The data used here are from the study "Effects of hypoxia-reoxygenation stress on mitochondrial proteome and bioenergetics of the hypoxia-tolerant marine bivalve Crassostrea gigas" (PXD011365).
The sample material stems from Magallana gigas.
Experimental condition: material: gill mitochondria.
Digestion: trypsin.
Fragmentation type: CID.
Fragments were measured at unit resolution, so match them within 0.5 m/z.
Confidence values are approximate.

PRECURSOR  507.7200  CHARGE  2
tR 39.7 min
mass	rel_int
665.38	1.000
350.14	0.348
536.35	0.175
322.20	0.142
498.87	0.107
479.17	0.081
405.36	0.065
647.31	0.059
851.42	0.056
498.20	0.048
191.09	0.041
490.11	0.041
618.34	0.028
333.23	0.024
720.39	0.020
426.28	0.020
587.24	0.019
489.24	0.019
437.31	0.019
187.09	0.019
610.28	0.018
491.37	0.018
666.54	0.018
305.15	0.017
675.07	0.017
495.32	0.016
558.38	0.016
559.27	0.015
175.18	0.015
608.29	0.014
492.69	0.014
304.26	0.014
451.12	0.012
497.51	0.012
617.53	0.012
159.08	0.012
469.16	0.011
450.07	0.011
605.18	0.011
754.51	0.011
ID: YWEMTER, 0.99
Mods: none
Chemical formula: C45H63N11O14S
Backbone bonds with an ion: 4 of 6
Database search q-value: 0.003
Stretches of unproven order: T5-R7
Labelled peaks: [(322.20, "a2"), (350.14, "b2"), (405.36, "y3"), (479.17, "b3"), (498.87, "precursor-H2O++"), (536.35, "y4"), (647.31, "y5-H2O"), (665.38, "y5"), (666.54, "y5 13C"), (851.42, "y6")]